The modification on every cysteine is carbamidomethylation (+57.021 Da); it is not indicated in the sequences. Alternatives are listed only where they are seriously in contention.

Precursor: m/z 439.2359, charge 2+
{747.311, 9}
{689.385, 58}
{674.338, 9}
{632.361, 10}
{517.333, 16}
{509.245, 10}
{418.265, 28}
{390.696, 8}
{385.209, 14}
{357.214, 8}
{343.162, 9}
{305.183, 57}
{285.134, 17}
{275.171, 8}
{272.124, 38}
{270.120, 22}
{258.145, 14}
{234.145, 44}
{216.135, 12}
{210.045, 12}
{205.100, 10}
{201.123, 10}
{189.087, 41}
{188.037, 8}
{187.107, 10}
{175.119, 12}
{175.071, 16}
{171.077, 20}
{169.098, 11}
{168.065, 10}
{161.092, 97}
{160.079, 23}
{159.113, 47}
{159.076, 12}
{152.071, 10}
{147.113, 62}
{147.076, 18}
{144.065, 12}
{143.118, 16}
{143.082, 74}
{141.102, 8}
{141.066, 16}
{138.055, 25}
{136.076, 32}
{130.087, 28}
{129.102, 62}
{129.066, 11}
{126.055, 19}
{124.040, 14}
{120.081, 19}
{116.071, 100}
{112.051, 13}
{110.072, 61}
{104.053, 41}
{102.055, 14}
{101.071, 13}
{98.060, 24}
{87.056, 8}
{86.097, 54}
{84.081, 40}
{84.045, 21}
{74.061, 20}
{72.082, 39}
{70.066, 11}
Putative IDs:
1. STGDVIASK (very strong, 99%)
PTMs: none; Monoisotopic mass: 876.4553 Da; Intensity explained: 46%; Cleavages seen: 7 of 8; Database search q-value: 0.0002; Residues the ladder does not order: S1-T2
Ion assignments:
{747.311, 9} (?)
{689.385, 58} (y7)
{674.338, 9} (?)
{632.361, 10} (y6)
{517.333, 16} (y5)
{509.245, 10} (?)
{418.265, 28} (y4)
{390.696, 8} (?)
{385.209, 14} (internal-GDVI)
{357.214, 8} (?)
{343.162, 9} (?)
{305.183, 57} (y3)
{285.134, 17} (?)
{275.171, 8} (?)
{272.124, 38} (internal-GDV)
{270.120, 22} (?)
{258.145, 14} (?)
{234.145, 44} (y2)
{216.135, 12} (y2-H2O)
{210.045, 12} (?)
{205.100, 10} (?)
{201.123, 10} (y4-NH3++)
{189.087, 41} (b2)
{188.037, 8} (?)
{187.107, 10} (?)
{175.119, 12} (?)
{175.071, 16} (?)
{171.077, 20} (b2-H2O)
{169.098, 11} (?)
{168.065, 10} (?)
{161.092, 97} (a2)
{160.079, 23} (?)
{159.113, 47} (?)
{159.076, 12} (?)
{152.071, 10} (?)
{147.113, 62} (y1)
{147.076, 18} (?)
{144.065, 12} (?)
{143.118, 16} (?)
{143.082, 74} (?)
{141.102, 8} (?)
{141.066, 16} (?)
{138.055, 25} (?)
{136.076, 32} (?)
{130.087, 28} (y1-NH3)
{129.102, 62} (y1-H2O)
{129.066, 11} (?)
{126.055, 19} (?)
{124.040, 14} (?)
{120.081, 19} (?)
{116.071, 100} (?)
{112.051, 13} (?)
{110.072, 61} (?)
{104.053, 41} (?)
{102.055, 14} (?)
{101.071, 13} (?)
{98.060, 24} (?)
{87.056, 8} (?)
{86.097, 54} (immonium L/I)
{84.081, 40} (immonium K-NH3)
{84.045, 21} (?)
{74.061, 20} (immonium T)
{72.082, 39} (immonium V)
{70.066, 11} (?)

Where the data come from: Species in the dataset: Caenorhabditis elegans and Homo sapiens. Proteins were proteolysed with trypsin. Mass spectrometer: Q Exactive HF. Fragmentation method: HCD.